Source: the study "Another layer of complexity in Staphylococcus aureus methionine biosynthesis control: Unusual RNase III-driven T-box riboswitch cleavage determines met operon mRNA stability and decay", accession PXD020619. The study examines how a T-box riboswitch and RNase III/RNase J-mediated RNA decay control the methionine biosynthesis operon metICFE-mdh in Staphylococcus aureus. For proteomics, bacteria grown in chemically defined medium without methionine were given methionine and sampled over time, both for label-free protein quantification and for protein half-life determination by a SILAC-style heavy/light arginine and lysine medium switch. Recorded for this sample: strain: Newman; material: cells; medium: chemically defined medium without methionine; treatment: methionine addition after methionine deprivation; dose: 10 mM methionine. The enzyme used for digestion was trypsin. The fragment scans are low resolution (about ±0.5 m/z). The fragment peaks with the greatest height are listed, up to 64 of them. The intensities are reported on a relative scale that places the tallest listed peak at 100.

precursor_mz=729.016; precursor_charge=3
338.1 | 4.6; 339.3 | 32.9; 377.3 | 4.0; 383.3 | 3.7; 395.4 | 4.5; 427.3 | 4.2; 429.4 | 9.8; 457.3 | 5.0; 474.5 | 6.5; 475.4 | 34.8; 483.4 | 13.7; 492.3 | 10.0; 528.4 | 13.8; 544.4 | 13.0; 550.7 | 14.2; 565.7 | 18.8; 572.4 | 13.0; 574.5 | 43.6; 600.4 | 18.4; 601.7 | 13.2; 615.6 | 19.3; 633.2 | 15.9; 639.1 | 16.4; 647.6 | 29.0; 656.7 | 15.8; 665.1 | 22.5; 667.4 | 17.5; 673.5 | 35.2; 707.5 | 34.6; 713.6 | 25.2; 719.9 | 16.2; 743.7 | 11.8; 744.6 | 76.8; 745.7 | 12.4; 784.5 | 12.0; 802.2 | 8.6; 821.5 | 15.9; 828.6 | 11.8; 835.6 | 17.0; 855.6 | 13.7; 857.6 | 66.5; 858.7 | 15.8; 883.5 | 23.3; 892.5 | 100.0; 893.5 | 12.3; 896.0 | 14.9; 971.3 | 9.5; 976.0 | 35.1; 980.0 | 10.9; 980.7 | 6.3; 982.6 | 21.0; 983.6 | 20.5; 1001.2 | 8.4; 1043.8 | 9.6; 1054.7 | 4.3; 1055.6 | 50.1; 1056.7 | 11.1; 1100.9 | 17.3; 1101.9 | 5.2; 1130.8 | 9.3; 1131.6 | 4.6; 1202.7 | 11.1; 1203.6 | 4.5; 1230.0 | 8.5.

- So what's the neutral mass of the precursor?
  Computed: 2184.026 Da. Method: (m/z − 1.00728) × 3.

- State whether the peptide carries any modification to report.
  Yes, it carries carbamidomethylation on C3, a heavy SILAC label on K4 and a heavy SILAC label on R17.

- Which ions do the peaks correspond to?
  b3-H2O 377.3 | b3 395.4 | y3 429.4 | b8-H2O^2 483.4 | b8^2 492.3 | y8^2 528.4 | y4 544.4 | a5 600.4 | b10^2 647.6 | y5 707.5 | b13^2 821.5 | y6 835.6 | b7 855.6 | y7 892.5 | y7+i 893.5 | y14^2 896.0 | y15^2 976.0 | b16^2 1001.2 | y8 1055.6 | y8+i 1056.7 | y9 1202.7 | y9+i 1203.6

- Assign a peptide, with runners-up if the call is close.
  FSC(cam)K(+8)PVQQFYGQYDIMR(+10)
Confidence in the match: very high